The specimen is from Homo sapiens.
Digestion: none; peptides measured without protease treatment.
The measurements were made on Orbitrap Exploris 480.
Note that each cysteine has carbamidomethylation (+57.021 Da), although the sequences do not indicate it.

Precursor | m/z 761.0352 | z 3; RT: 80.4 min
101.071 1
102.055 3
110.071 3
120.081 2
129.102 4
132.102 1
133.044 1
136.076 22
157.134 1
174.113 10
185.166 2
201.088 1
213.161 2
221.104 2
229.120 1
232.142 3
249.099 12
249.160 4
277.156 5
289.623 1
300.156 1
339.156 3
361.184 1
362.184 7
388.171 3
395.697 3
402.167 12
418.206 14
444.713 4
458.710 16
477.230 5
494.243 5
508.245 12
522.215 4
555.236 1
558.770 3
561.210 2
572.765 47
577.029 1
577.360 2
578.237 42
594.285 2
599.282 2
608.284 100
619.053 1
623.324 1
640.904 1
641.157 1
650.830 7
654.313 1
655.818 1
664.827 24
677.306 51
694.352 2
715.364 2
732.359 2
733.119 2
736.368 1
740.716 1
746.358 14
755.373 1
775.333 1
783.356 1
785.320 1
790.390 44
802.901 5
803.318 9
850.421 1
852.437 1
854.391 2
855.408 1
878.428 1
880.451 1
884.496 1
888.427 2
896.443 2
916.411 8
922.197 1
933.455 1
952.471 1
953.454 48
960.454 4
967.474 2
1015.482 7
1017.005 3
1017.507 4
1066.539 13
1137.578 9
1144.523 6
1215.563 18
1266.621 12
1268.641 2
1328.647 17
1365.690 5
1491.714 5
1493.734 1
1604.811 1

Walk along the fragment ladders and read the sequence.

The 3+ precursor at m/z 761.0352 corresponds to a neutral mass of 2280.084 Da.

The y series is read from the C-terminus and starts from water plus a proton (19.018):
y2 232.142: +213.124 = possibly G + R, or N + V (order not shown)
y3 361.184: +129.042 = E
y4 418.206: +57.022 = G
y5 578.237: +160.031 = C(+57.02)
y6 677.306: +99.069 = V
y7 790.390: +113.084 = L/I
y8 953.454: +163.064 = Y
y9 1066.539: +113.085 = L/I
y10 1137.578: +71.039 = A
y11 1266.621: +129.043 = E
y12 1365.690: +99.069 = V
Remainder from the last y ion to MH+: 915.40 = an unresolved gap

b ions, from the N-terminus, starting at a proton (1.007):
b2 249.099: +248.092 = possibly M(+15.99) + T (order not shown)
b3 362.184: +113.085 = L/I
b4 522.215: +160.031 = C(+57.02)
b(n) 916.411: +394.196 = an unresolved gap
b(n) 1015.482: +99.071 = V
b(n) 1144.523: +129.041 = E
b(n) 1215.563: +71.040 = A
b(n) 1328.647: +113.084 = L/I
b(n) 1491.714: +163.067 = Y

What the steps support is {248.092}LC{394.196}VEALYLVCGE{213.124}; they leave the rest open. Read L as L or I.

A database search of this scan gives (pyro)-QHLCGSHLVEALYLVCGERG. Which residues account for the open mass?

(pyro)-QH weighs 248.091, for the gap of 248.092.
GSHL weighs 394.196, for the gap of 394.196.
RG weighs 213.123, for the gap of 213.124.
The whole peptide comes to 2280.078 Da, against 2280.084 measured.

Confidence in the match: high, 99%
Fragment ions: 101.071: immonium Q, 102.055: immonium E, 110.071: immonium H, 133.044: immonium C(cam), 136.076: immonium Y, 185.166: LV-CO internal, 201.088: EA internal, 213.161: LV internal, 221.104: a2, 229.120: VE internal, 232.142: y2, 249.099: b2, 249.160: LY-CO internal, 277.156: LY internal, 289.623: y5^2+, 300.156: VEA internal, 339.156: y6^2+, 361.184: y3, 362.184: b3, 395.697: y7^2+, 402.167: b7^2+, 418.206: y4, 458.710: b8^2+, 477.230: y8^2+, 508.245: b9^2+, 522.215: b4, 561.210: y5-NH3, 572.765: b10^2+, 578.237: y5, 599.282: b11-H2O^2+, 608.284: b11^2+, 655.818: b12-H2O^2+, 664.827: b12^2+, 677.306: y6, 746.358: b13^2+, 785.320: b7-H2O, 790.390: y7, 802.901: b14^2+, 852.437: b15^2+, 880.451: y16^2+, 916.411: b8, 953.454: y8, 960.454: y17^2+, 1015.482: b9, 1017.005: y18^2+, 1017.507: y18^2+ M+1, 1066.539: y9, 1137.578: y10, 1144.523: b10, 1215.563: b11, 1266.621: y11, 1328.647: b12, 1365.690: y12, 1491.714: b13